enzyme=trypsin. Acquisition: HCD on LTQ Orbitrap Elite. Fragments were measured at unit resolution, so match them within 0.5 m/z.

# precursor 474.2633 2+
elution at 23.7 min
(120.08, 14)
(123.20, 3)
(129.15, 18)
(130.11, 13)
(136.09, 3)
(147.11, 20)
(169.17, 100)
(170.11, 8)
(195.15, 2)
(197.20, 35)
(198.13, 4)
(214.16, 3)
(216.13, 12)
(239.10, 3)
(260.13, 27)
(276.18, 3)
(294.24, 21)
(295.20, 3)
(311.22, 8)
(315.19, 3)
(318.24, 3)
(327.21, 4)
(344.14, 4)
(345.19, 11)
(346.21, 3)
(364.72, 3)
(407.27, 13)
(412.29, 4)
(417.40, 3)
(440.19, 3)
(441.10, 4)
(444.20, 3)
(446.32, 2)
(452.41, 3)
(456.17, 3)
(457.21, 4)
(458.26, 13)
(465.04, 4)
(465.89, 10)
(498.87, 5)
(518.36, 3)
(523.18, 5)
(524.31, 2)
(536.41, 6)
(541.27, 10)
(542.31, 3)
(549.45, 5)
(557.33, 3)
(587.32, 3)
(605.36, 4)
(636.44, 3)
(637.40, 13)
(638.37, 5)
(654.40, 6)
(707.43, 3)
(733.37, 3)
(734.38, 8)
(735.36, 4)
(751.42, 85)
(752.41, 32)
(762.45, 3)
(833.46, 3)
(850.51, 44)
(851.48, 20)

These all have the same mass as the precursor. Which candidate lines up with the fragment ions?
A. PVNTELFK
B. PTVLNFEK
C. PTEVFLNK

The answer is A. The b and y ion matches total 12 for A, 3 for B and 2 for C.

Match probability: 0.99
Fragment annotation: 169.17 = a2 | 751.42 = y6 | 850.51 = y7 | 197.20 = b2 | 752.41 = y6 isotope | 294.24 = y2 | 147.11 = y1 | 851.48 = y7 isotope | 129.15 = y1-H2O | 120.08 = imm. F | 407.27 = y3 | 637.40 = y5 | 541.27 = b5 | 311.22 = b3 | 734.38 = y6-NH3 | 536.41 = y4 | 654.40 = b6 | 638.37 = y5 isotope | 412.29 = b4 | 735.36 = y6-NH3 isotope | 518.36 = y4-H2O | 276.18 = y2-H2O | 733.37 = y6-H2O | 636.44 = b6-H2O | 542.31 = b5 isotope | 833.46 = y7-NH3